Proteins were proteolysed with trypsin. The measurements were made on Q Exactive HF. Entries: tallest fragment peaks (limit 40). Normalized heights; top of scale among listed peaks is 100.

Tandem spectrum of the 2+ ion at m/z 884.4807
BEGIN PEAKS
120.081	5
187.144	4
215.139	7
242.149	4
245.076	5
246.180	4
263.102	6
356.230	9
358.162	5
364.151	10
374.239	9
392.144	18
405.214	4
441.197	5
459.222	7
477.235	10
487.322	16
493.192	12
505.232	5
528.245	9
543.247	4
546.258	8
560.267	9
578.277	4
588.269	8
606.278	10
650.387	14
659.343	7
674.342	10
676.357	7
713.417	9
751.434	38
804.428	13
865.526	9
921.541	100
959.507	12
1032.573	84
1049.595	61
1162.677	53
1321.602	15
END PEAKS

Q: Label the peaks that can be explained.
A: Imm-F = 120.081 | a2 = 187.144 | b2 = 215.139 | int IQ = 242.149 | int DE = 245.076 | y2 = 246.180 | int FD = 263.102 | y3-H2O = 356.230 | int DEI = 358.162 | int TFD = 364.151 | y3 = 374.239 | int FDE = 392.144 | int YLQ = 405.214 | b4-H2O = 459.222 | b4 = 477.235 | y4 = 487.322 | int TFDE = 493.192 | int FDEI = 505.232 | b5-H2O = 588.269 | b5 = 606.278 | y5 = 650.387 | y6 = 751.434 | y8 = 921.541 | y9-NH3 = 1032.573 | y9 = 1049.595 | y10 = 1162.677

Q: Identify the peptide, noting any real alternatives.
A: LTFDEIQGLTYLQVK 99%

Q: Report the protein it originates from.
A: Oxygen-evolving enhancer protein 1, chloroplastic (PSBO, P12853), residues 52 to 66 (not unique: other genes encoding it, 1).